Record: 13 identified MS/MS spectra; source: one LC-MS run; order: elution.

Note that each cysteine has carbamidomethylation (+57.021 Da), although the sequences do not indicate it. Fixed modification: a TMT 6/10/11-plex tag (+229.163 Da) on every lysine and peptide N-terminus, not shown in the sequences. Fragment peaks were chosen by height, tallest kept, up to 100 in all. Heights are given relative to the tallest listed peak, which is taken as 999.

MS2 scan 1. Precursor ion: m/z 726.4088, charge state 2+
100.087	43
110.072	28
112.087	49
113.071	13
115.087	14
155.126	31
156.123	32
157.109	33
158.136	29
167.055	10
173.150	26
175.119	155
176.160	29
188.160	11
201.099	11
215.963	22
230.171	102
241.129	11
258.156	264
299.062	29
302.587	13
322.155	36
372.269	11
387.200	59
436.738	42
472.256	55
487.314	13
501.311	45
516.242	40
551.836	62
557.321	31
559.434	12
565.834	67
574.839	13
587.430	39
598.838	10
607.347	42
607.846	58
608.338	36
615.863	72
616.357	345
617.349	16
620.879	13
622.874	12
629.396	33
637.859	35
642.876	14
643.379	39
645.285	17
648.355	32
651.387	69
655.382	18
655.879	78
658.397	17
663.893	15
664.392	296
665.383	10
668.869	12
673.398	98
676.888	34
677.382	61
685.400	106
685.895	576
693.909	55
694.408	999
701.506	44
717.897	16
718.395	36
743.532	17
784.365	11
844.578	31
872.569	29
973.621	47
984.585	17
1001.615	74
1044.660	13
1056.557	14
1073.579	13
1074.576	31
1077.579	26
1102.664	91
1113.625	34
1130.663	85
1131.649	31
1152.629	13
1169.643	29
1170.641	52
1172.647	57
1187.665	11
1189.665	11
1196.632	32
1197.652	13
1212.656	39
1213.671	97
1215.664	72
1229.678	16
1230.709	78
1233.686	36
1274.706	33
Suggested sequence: KREEEM[Oxidation]R
Assignment confidence: 0.90
Assignments:
- 112.087: imm R-NH3
- 157.109: y1-H2O
- 175.119: y1
- 230.171: intact tag
- 258.156: y2-CH4SO
- 322.155: y2
- 387.200: y3-CH4SO
- 501.311: b4^2
- 516.242: y4-CH4SO
- 557.321: b5-NH3^2
- 559.434: a1
- 565.834: b5^2
- 587.430: b1
- 645.285: y5-CH4SO
- 694.408: p-CH4SO^2
- 717.897: p-NH3^2
- 743.532: b2
- 844.578: a3
- 872.569: b3
- 973.621: a4
- 984.585: b4-NH3
- 1001.615: b4
- 1102.664: a5
- 1113.625: b5-NH3
- 1130.663: b5

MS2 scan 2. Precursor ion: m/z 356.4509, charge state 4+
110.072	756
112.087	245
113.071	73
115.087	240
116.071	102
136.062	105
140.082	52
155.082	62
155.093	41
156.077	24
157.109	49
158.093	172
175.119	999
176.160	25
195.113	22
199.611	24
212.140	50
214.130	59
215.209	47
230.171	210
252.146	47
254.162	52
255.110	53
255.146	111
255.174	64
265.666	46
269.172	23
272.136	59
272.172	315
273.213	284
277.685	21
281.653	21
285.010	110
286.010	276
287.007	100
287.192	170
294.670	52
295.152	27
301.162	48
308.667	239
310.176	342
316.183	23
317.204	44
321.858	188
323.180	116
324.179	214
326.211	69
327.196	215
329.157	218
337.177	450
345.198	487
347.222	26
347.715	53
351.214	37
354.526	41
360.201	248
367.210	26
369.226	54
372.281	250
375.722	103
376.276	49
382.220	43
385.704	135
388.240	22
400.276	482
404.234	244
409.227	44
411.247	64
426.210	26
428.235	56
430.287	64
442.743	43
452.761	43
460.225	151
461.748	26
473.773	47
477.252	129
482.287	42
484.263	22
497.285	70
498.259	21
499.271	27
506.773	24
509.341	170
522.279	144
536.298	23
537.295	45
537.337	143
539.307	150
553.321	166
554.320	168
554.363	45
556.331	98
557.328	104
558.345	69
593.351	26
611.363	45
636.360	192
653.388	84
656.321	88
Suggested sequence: DDRGPPQRPR
Assignment confidence: 0.99
Assignments:
- 112.087: imm R-NH3
- 157.109: y1-H2O
- 158.093: y1-NH3
- 175.119: y1
- 230.171: intact tag
- 254.162: y2-H2O
- 255.146: y2-NH3
- 272.172: y2
- 308.667: b3^2
- 317.204: a1
- 321.858: y8^3
- 327.196: y5^2
- 329.157: internal DRG
- 337.177: b4^2
- 345.198: b1
- 360.201: y9^3
- 367.210: y6-NH3^2
- 375.722: y6^2
- 382.220: internal PQR
- 385.704: b5^2
- 404.234: y7^2
- 411.247: y3-NH3
- 426.210: internal DRGP
- 460.225: b2
- 473.773: y8-NH3^2
- 482.287: y8^2
- 498.259: b7^2
- 539.307: y4-NH3
- 556.331: y4
- 636.360: y5-NH3
- 653.388: y5
- 656.321: b4-NH3

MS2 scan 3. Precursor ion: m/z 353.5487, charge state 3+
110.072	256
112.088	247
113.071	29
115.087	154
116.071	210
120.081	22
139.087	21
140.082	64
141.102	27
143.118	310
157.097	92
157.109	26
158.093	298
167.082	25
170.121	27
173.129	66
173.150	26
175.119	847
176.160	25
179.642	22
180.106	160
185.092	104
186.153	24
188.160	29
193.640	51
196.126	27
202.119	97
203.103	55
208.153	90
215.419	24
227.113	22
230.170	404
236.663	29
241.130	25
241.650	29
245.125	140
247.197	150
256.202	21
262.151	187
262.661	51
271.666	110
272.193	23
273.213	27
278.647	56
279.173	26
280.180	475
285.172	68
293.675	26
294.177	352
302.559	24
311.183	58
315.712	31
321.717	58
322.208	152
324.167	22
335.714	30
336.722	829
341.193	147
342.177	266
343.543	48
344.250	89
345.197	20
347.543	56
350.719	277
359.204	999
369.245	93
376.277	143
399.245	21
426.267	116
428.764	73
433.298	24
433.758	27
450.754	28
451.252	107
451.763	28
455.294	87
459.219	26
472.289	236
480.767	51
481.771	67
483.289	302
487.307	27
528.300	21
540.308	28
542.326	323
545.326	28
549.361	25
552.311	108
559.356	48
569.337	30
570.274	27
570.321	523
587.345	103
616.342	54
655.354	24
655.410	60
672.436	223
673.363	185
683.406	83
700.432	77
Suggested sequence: RGGSLPSR
Assignment confidence: 0.99
Assignments:
- 112.088: imm R-NH3
- 157.097: internal PS-CO
- 157.109: y1-H2O
- 158.093: y1-NH3
- 167.082: internal PS-H2O
- 175.119: y1
- 180.106: y3^2
- 185.092: internal PS
- 193.640: b1^2
- 230.170: intact tag
- 245.125: y2-NH3
- 262.151: y2
- 285.172: b4-H2O^2
- 294.177: b4^2
- 341.193: y3-H2O
- 342.177: y3-NH3
- 347.543: p-H2O^3
- 350.719: b5^2
- 359.204: y3
- 399.245: b6^2
- 426.267: b2-NH3
- 433.758: b7-H2O^2
- 472.289: y4
- 483.289: b3-NH3
- 559.356: a4
- 569.337: b4-H2O
- 570.321: b4-NH3
- 587.345: b4
- 616.342: y6
- 655.354: y7-H2O
- 672.436: a5
- 673.363: y7
- 683.406: b5-NH3
- 700.432: b5

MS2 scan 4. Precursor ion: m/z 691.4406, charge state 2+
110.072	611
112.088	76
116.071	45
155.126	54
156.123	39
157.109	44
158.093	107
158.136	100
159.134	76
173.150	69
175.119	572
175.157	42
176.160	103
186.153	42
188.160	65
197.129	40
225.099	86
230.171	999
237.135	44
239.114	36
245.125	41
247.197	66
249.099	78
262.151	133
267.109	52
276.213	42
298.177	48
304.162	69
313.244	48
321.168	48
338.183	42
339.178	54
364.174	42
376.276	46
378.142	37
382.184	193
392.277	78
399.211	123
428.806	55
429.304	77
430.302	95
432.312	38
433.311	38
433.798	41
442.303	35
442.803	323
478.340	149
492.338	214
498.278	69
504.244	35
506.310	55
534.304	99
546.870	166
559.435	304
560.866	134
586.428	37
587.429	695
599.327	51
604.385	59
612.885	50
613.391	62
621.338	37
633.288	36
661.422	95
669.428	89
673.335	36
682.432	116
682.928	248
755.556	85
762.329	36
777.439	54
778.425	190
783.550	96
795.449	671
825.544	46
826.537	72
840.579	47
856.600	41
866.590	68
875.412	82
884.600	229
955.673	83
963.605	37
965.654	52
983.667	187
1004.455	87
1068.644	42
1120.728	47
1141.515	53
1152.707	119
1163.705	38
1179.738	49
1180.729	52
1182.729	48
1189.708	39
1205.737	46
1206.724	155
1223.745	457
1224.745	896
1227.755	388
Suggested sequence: KPVTVHSR
Assignment confidence: 0.99
Assignments:
- 110.072: imm H
- 112.088: imm R-NH3
- 157.109: y1-H2O
- 158.093: y1-NH3
- 175.119: y1
- 197.129: internal PV
- 225.099: internal HS
- 230.171: intact tag
- 237.135: internal VH
- 245.125: y2-NH3
- 262.151: y2
- 298.177: internal PVT
- 338.183: internal TVH
- 382.184: y3-NH3
- 399.211: y3
- 433.798: b4-H2O^2
- 442.803: b4^2
- 492.338: b5^2
- 498.278: y4
- 534.304: internal PVTVH
- 559.435: a1
- 560.866: b6^2
- 587.429: b1
- 599.327: y5
- 604.385: b7^2
- 621.338: internal PVTVHS
- 682.432: p-H2O^2
- 682.928: p-NH3^2
- 755.556: a3
- 777.439: y7-H2O
- 778.425: y7-NH3
- 783.550: b3
- 795.449: y7
- 856.600: a4
- 866.590: b4-H2O
- 884.600: b4
- 955.673: a5
- 965.654: b5-H2O
- 983.667: b5
- 1120.728: b6

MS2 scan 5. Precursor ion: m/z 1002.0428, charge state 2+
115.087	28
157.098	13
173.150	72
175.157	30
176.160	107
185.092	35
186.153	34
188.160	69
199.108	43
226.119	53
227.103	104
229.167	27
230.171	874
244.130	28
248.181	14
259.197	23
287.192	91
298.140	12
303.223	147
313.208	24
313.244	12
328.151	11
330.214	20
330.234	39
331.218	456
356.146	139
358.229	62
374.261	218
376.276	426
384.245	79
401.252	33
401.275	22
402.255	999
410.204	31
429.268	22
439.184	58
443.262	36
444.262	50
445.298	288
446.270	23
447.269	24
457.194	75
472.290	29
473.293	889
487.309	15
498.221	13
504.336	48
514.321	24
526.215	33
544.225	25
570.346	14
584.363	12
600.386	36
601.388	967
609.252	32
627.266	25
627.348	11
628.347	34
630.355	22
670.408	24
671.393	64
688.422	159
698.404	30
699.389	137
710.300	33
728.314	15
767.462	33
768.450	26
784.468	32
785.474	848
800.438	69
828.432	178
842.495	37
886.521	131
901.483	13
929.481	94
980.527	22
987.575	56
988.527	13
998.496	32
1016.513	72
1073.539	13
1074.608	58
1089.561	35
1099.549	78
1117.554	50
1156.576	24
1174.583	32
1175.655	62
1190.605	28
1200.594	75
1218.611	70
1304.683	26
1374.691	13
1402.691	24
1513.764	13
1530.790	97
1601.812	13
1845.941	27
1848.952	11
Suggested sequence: TAAPEETSTTPSPQK
Assignment confidence: 0.99
Assignments:
- 157.098: internal PS-CO
- 185.092: internal PS
- 199.108: internal TP
- 226.119: internal PQ
- 227.103: internal PE
- 230.171: intact tag
- 298.140: internal APE
- 303.223: a1
- 331.218: b1
- 356.146: internal PEE
- 374.261: a2
- 376.276: y1
- 384.245: b2-H2O
- 402.255: b2
- 410.204: internal PSPQ
- 445.298: a3
- 457.194: internal PEET
- 473.293: b3
- 487.309: y2-NH3
- 504.336: y2
- 544.225: internal PEETS
- 570.346: b4
- 584.363: y3-NH3
- 601.388: y3
- 670.408: y4-H2O
- 671.393: y4-NH3
- 688.422: y4
- 699.389: b5
- 767.462: y5-H2O
- 768.450: y5-NH3
- 785.474: y5
- 800.438: a6
- 828.432: b6
- 886.521: y6
- 901.483: a7
- 929.481: b7
- 987.575: y7
- 998.496: b8-H2O
- 1016.513: b8
- 1074.608: y8
- 1089.561: a9
- 1099.549: b9-H2O
- 1117.554: b9
- 1175.655: y9
- 1190.605: a10
- 1200.594: b10-H2O
- 1218.611: b10
- 1304.683: y10
- 1374.691: a12
- 1402.691: b12
- 1513.764: y12-NH3
- 1530.790: y12
- 1601.812: y13

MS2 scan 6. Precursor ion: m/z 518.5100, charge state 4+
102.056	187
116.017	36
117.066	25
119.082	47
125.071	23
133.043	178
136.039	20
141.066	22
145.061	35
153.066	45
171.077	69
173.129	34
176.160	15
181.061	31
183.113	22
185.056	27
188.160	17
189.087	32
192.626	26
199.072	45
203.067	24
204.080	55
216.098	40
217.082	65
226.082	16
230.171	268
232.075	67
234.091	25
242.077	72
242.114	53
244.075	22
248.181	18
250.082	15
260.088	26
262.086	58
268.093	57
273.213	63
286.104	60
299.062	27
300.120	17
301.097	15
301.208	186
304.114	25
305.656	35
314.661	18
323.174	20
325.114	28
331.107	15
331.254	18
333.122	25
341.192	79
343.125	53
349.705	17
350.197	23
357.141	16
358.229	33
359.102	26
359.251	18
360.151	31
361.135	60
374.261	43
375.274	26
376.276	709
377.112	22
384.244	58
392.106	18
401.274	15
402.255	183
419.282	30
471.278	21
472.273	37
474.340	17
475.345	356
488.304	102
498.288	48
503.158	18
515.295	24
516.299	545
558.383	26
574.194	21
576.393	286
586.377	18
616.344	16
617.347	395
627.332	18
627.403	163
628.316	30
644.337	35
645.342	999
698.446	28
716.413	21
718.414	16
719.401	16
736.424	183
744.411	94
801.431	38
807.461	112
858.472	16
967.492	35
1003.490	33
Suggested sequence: ATNEVGSDTCACTVK
Assignment confidence: 0.90
Assignments:
- 102.056: imm E
- 117.066: internal GS-CO
- 133.043: imm C(cam)
- 145.061: internal GS
- 185.056: internal SD-H2O
- 189.087: internal DT-CO
- 199.072: internal DT-H2O
- 203.067: internal SD
- 204.080: internal CA-CO
- 216.098: internal TN
- 217.082: internal DT
- 230.171: intact tag
- 232.075: internal CA
- 234.091: internal TC-CO
- 242.077: internal GSD-H2O
- 244.075: internal TC-H2O
- 260.088: internal GSD
- 262.086: internal TC
- 273.213: a1
- 286.104: internal SDT-H2O
- 301.208: b1
- 304.114: internal SDT
- 333.122: internal TCA
- 359.102: internal DTC-H2O
- 359.251: y1-NH3
- 361.135: internal GSDT
- 374.261: a2
- 376.276: y1
- 377.112: internal DTC
- 384.244: b2-H2O
- 392.106: internal CAC
- 402.255: b2
- 475.345: y2
- 488.304: a3
- 498.288: b3-H2O
- 516.299: b3
- 558.383: y3-H2O
- 576.393: y3
- 617.347: a4
- 627.332: b4-H2O
- 628.316: b4-NH3
- 645.342: b4
- 716.413: a5
- 718.414: y4-H2O
- 719.401: y4-NH3
- 736.424: y4
- 744.411: b5
- 801.431: b6
- 807.461: y5
- 967.492: y6
- 1003.490: b8

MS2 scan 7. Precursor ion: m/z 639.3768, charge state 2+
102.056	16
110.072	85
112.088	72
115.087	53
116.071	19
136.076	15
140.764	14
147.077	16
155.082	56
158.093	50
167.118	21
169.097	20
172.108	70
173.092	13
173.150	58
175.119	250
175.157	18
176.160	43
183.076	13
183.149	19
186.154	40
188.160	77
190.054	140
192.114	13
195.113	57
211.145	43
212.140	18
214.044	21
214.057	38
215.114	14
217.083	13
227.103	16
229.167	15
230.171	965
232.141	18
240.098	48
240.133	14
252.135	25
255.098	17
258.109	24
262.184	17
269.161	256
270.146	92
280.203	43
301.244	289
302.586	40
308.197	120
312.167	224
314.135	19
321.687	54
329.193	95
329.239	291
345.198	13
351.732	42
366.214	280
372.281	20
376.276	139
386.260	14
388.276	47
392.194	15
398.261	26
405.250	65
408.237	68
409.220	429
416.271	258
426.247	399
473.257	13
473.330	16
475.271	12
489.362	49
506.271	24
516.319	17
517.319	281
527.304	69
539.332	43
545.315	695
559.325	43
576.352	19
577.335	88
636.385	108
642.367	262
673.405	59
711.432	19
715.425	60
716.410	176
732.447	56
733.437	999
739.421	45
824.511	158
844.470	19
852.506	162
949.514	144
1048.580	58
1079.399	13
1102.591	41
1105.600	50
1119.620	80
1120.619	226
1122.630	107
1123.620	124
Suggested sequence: VSEPPLPPGR
Assignment confidence: 0.99
Assignments:
- 102.056: imm E
- 112.088: imm R-NH3
- 155.082: internal PG
- 158.093: y1-NH3
- 167.118: internal PP-CO
- 175.119: y1
- 183.149: internal PL-CO
- 195.113: internal PP
- 211.145: internal PL
- 215.114: y2-NH3
- 217.083: internal SE
- 227.103: internal EP
- 230.171: intact tag
- 232.141: y2
- 252.135: internal PPG
- 301.244: a1
- 308.197: internal PPL
- 312.167: y3-NH3
- 314.135: internal SEP
- 329.193: y3
- 329.239: b1
- 388.276: a2
- 398.261: b2-H2O
- 405.250: internal PPLP
- 408.237: y4-H2O
- 409.220: y4-NH3
- 416.271: b2
- 426.247: y4
- 517.319: a3
- 527.304: b3-H2O
- 539.332: y5
- 545.315: b3
- 559.325: internal PPLPPG
- 636.385: y6
- 642.367: b4
- 716.410: y7-NH3
- 733.437: y7
- 739.421: b5
- 824.511: a6
- 844.470: y8-H2O
- 852.506: b6
- 949.514: y9

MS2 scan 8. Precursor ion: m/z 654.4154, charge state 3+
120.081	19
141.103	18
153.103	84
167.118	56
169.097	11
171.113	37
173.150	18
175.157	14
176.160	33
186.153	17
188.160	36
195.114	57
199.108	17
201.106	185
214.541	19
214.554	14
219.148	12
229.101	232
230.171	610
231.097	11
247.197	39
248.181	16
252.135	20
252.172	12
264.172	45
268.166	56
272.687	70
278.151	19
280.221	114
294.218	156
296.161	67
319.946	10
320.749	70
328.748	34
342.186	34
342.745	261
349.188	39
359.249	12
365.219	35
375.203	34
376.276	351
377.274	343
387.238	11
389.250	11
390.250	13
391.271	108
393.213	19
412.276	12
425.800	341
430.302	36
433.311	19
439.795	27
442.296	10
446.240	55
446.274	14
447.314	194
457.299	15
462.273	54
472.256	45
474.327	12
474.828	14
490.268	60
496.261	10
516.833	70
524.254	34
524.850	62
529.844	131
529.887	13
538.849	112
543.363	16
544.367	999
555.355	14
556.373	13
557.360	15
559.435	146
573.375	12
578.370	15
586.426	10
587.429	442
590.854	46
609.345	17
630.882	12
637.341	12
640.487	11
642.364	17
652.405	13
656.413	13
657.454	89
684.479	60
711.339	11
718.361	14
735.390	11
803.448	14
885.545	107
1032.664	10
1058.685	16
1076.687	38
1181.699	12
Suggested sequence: KPPPPTPMIPAK
Assignment confidence: 0.99
Assignments:
- 141.103: internal PA-CO
- 167.118: internal PP-CO
- 169.097: internal PA
- 171.113: internal PT-CO
- 195.114: internal PP
- 199.108: internal PT
- 201.106: internal PM-CO
- 229.101: internal PM
- 230.171: intact tag
- 264.172: y3-NH3^2
- 272.687: y3^2
- 278.151: internal PPT-H2O
- 294.218: b1^2
- 296.161: internal PPT
- 342.186: internal PMI
- 342.745: b2^2
- 359.249: y1-NH3
- 376.276: y1
- 391.271: b3^2
- 393.213: internal PPPT
- 439.795: b4^2
- 447.314: y2
- 490.268: internal PPPPT
- 524.254: internal PPTPM
- 529.844: b6-H2O^2
- 538.849: b6^2
- 544.367: y3
- 559.435: a1
- 578.370: b7-H2O^2
- 587.429: b1
- 590.854: y9^2
- 637.341: internal PPTPMI
- 657.454: y4
- 684.479: b2
- 885.545: y6
- 1058.685: b6-H2O
- 1076.687: b6

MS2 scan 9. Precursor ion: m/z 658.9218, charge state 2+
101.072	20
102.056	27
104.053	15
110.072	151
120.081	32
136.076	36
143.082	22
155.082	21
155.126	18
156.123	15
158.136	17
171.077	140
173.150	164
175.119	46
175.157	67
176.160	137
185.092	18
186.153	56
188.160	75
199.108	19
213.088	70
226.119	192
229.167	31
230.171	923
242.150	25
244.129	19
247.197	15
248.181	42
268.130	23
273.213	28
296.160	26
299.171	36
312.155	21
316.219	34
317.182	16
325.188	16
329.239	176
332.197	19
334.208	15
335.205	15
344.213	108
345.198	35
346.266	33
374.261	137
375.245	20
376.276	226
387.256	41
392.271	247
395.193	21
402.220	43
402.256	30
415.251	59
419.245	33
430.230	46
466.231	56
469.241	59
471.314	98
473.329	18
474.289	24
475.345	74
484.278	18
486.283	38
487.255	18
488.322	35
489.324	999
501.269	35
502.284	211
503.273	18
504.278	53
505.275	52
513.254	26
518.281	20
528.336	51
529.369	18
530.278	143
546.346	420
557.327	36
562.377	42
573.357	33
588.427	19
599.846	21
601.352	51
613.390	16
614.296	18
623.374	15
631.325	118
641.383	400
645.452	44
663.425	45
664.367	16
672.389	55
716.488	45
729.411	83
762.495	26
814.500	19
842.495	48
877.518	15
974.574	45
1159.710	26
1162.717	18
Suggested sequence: NASVAGLVK
Assignment confidence: 0.90
Assignments:
- 230.171: intact tag
- 316.219: a1
- 344.213: b1
- 376.276: y1
- 387.256: a2
- 415.251: b2
- 474.289: a3
- 475.345: y2
- 502.284: b3
- 573.357: a4
- 588.427: y3
- 601.352: b4
- 645.452: y4
- 672.389: b5
- 716.488: y5
- 729.411: b6
- 814.500: a7
- 842.495: b7

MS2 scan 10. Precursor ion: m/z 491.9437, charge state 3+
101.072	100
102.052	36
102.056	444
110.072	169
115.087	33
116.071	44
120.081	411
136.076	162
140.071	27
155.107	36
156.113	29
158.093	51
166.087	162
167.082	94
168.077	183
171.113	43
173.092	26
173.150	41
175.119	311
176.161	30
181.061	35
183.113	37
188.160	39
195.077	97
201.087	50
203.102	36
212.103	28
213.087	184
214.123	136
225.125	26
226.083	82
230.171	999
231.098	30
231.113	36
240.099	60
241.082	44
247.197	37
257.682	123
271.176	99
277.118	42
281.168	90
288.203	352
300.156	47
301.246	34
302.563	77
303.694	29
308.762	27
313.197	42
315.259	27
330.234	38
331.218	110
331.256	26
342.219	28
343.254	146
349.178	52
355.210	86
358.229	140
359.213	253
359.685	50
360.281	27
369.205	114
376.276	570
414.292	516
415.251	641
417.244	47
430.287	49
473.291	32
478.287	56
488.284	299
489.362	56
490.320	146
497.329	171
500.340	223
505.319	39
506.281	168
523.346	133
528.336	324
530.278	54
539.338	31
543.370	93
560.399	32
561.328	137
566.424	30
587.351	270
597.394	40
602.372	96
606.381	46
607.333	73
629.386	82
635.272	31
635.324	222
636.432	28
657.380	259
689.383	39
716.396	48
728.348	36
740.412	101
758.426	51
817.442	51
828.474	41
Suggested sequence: QGLETEVAELR
Assignment confidence: 0.99
Assignments:
- 101.072: imm Q
- 102.056: imm E
- 158.093: y1-NH3
- 175.119: y1
- 230.171: intact tag
- 271.176: y2-NH3
- 288.203: y2
- 300.156: internal GLE
- 330.234: a1
- 358.229: b1
- 415.251: b2
- 417.244: y3
- 488.284: y4
- 500.340: a3
- 528.336: b3
- 587.351: y5
- 629.386: a4
- 657.380: b4
- 716.396: y6
- 740.412: b5-H2O
- 758.426: b5
- 817.442: y7

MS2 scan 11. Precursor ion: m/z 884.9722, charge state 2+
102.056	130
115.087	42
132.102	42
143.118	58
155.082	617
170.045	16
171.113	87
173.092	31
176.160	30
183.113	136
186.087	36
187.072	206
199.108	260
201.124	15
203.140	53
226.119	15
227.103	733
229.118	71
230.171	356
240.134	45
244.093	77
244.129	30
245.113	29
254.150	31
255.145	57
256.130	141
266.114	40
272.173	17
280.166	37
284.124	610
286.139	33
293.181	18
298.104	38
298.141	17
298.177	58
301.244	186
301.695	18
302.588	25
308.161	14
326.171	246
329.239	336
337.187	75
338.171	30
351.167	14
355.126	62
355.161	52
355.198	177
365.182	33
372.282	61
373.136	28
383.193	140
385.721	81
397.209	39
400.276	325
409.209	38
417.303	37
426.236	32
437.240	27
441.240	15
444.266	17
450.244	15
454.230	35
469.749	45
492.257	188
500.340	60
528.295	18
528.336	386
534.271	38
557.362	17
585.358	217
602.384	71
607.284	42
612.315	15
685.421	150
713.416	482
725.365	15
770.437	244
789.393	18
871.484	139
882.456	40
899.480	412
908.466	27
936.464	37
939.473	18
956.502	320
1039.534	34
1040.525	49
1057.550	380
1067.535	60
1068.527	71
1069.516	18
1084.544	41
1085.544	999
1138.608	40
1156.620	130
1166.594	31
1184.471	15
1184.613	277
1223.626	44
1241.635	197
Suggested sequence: VAQGQGEGEVGPEVAL
Assignment confidence: 0.99
Assignments:
- 102.056: imm E
- 132.102: y1
- 143.118: internal VA-CO
- 155.082: internal GP
- 171.113: internal VA
- 186.087: internal QG
- 187.072: internal GE
- 199.108: internal PE-CO
- 201.124: internal EV-CO
- 203.140: y2
- 227.103: internal PE
- 229.118: internal EV
- 230.171: intact tag
- 244.093: internal GEG
- 254.150: internal VGP
- 266.114: internal GPE-H2O
- 284.124: internal GPE
- 286.139: internal GEV
- 301.244: a1
- 308.161: internal PEV-H2O
- 326.171: internal PEV
- 329.239: b1
- 372.282: a2
- 373.136: internal GEGE
- 383.193: internal EVGP
- 397.209: internal PEVA
- 400.276: b2
- 500.340: a3
- 528.336: b3
- 557.362: a4
- 585.358: b4
- 685.421: a5
- 713.416: b5
- 770.437: b6
- 871.484: a7
- 882.456: b7-NH3
- 899.480: b7
- 939.473: b8-NH3
- 956.502: b8
- 1057.550: a9
- 1067.535: b9-H2O
- 1068.527: b9-NH3
- 1085.544: b9
- 1156.620: a10
- 1166.594: b10-H2O
- 1184.613: b10
- 1223.626: b11-H2O
- 1241.635: b11

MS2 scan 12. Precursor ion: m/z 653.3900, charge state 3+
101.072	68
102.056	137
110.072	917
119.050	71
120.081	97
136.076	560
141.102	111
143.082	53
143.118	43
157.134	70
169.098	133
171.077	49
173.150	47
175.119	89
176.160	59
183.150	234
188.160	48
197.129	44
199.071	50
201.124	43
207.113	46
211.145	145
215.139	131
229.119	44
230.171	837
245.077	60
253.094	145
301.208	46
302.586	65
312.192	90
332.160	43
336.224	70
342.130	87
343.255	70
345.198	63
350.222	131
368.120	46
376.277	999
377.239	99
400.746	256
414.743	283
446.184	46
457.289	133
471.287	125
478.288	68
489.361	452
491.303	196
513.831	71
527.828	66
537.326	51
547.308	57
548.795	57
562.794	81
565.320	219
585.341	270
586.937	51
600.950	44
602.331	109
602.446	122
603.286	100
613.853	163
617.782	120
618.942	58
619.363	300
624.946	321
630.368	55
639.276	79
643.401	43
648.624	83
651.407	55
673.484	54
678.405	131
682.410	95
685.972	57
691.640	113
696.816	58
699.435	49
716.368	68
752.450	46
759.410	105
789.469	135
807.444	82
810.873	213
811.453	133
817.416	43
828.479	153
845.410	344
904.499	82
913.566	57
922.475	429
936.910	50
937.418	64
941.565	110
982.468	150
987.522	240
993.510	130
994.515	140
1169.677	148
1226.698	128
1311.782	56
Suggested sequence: IRAEELLDGIQDK
Assignment confidence: 0.90
Assignments:
- 101.072: imm Q
- 102.056: imm E
- 230.171: intact tag
- 343.255: b1
- 350.222: b4^2
- 376.277: y1
- 414.743: b5^2
- 471.287: b6^2
- 491.303: y2
- 527.828: b7^2
- 585.341: b8^2
- 602.331: y3-NH3
- 613.853: b9^2
- 619.363: y3
- 682.410: b4-NH3
- 699.435: b4
- 789.469: y5
- 811.453: b5-NH3
- 828.479: b5
- 904.499: y6
- 913.566: a6
- 941.565: b6
- 1169.677: b8
- 1226.698: b9
Further peaks fit a co-eluting peptide: DEELEHHDTGLDHDAELAPAYALLK, charge 5, m/z 652.94; its peaks: y2 489.361, y3 602.446, b3 603.286, y4 673.484, b4 716.368, b5 845.410, b6 982.468

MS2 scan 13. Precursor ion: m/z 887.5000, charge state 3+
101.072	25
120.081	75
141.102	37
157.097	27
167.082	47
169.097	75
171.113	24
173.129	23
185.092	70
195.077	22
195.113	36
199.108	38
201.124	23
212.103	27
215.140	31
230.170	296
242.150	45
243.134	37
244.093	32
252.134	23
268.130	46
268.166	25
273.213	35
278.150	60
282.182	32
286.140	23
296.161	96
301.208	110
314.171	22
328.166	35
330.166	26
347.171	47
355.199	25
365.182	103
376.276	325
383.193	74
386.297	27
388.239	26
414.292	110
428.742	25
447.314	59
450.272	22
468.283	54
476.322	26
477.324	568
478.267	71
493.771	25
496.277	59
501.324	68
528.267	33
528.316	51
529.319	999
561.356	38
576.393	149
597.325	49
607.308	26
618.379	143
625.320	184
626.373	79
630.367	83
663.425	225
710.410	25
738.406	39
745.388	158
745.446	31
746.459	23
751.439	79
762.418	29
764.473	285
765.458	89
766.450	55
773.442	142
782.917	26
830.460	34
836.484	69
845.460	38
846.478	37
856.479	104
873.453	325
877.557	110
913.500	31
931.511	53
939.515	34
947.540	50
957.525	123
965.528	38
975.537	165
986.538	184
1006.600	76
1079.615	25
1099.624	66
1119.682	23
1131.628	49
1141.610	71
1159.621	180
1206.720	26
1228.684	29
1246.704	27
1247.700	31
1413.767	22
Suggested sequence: ALDPFTTPSPPTSLEITSVTK
Assignment confidence: 0.99
Assignments:
- 120.081: imm F
- 157.097: internal PS-CO
- 167.082: internal PS-H2O
- 171.113: internal TP-CO
- 173.129: internal SL-CO
- 185.092: internal PS
- 195.113: internal PP
- 199.108: internal TP
- 201.124: internal SL
- 215.140: internal IT
- 230.170: intact tag
- 243.134: internal LE
- 268.130: internal TPS-H2O
- 273.213: a1
- 278.150: internal PPT-H2O
- 286.140: internal TPS
- 296.161: internal PPT
- 301.208: b1
- 330.166: internal SLE
- 376.276: y1
- 383.193: internal TPSP
- 386.297: a2
- 414.292: b2
- 477.324: y2
- 496.277: internal PPTSL
- 501.324: a3
- 528.267: internal PTSLE
- 529.319: b3
- 576.393: y3
- 625.320: internal PPTSLE
- 626.373: b4
- 663.425: y4
- 745.446: a5
- 746.459: y5-H2O
- 751.439: y12^2
- 764.473: y5
- 773.442: b5
- 856.479: b6-H2O
- 877.557: y6
- 947.540: a7
- 957.525: b7-H2O
- 975.537: b7
- 1006.600: y7
- 1119.682: y8
- 1131.628: a9
- 1141.610: b9-H2O
- 1159.621: b9
- 1206.720: y9
Further peaks fit a co-eluting peptide: GTLEDQIIQANPALEAFGNAK, charge 3, m/z 886.82; its peaks: b2 388.239, y2 447.314, y3 561.356, y4 618.379, b4 630.367, y6 836.484, b6 873.453, y7 965.528, b7 986.538, b8 1099.624, y10 1246.704

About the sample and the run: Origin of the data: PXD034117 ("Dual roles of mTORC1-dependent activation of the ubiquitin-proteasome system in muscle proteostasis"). The analysed material came from Mus musculus. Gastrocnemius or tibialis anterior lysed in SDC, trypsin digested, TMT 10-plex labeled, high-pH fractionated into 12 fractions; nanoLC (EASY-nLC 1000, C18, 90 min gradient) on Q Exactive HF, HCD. Conditions of this sample: material: skeletal muscle. Peptides were produced with trypsin as the protease. Instrument: Q Exactive HF.